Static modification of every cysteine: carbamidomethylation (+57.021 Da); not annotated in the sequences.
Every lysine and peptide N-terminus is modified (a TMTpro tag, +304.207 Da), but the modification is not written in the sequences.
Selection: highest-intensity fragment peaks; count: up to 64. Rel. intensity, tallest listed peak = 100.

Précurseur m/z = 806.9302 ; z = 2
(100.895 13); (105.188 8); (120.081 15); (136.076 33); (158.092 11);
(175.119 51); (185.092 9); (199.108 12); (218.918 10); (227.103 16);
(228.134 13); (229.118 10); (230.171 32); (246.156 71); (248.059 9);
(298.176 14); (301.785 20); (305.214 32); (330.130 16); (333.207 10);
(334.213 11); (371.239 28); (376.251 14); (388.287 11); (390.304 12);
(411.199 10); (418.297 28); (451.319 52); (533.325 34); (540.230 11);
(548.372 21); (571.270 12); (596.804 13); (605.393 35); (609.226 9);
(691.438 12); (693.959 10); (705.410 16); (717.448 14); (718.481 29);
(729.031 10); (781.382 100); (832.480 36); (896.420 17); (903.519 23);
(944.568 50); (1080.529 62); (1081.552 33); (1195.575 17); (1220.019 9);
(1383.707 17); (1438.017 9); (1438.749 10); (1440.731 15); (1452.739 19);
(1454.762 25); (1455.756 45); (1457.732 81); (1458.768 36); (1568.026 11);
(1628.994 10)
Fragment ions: y1 175.119, y2 246.156, y7 781.382, y8 896.420, y10 1080.529, y11 1195.575, b1 418.297, b2 533.325, b4 717.448, b5 832.480, b6 903.519, b11 1438.749, y1-17 158.092, a1 390.304, immonium Y 136.076, whole tag 305.214
Putative IDs:
- LDAIDAYTAEAR (confidence 0.99)
Modifications: only the fixed ones | Elemental formula: C64[13C]7H114N16[15N]2O24 | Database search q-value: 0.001 | Observed mass: 1611.846 Da | Order not shown by the fragments: A3-I4, Y7-E10

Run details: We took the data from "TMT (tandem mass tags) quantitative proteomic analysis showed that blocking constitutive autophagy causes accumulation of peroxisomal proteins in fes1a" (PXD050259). Organism: Arabidopsis thaliana. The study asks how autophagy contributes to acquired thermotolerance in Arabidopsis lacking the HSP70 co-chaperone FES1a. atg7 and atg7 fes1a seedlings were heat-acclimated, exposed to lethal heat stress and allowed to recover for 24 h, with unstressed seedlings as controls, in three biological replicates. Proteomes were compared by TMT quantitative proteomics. Digest: trypsin. Spectra were recorded on Q Exactive HF using HCD fragmentation.